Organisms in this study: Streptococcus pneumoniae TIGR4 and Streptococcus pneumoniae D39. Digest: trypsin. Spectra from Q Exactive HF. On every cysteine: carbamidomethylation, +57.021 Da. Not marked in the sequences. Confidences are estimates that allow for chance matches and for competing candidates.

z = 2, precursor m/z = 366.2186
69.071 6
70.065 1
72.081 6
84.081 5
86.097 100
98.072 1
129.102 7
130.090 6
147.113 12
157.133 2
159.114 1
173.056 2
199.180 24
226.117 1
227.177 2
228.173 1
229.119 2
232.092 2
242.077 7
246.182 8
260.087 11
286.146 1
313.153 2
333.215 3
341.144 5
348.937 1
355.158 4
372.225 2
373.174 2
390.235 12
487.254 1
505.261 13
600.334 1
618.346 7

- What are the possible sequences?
  ILDGSVK
Chance of being right: 0.99

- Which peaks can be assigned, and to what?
  147.11,y1
246.18,y2
333.22,y3
390.24,y4
505.26,y5
618.35,y6
227.18,b2
129.10,y1-H2O
228.17,y2-H2O
372.23,y4-H2O
487.25,y5-H2O
600.33,y6-H2O
199.18,a2
173.06,int(DG)
229.12,int(LD)
242.08,int(DGS-H2O)
260.09,int(DGS)
373.17,int(LDGS)
72.08,imm. V
84.08,imm. K-NH3
86.10,imm. L/I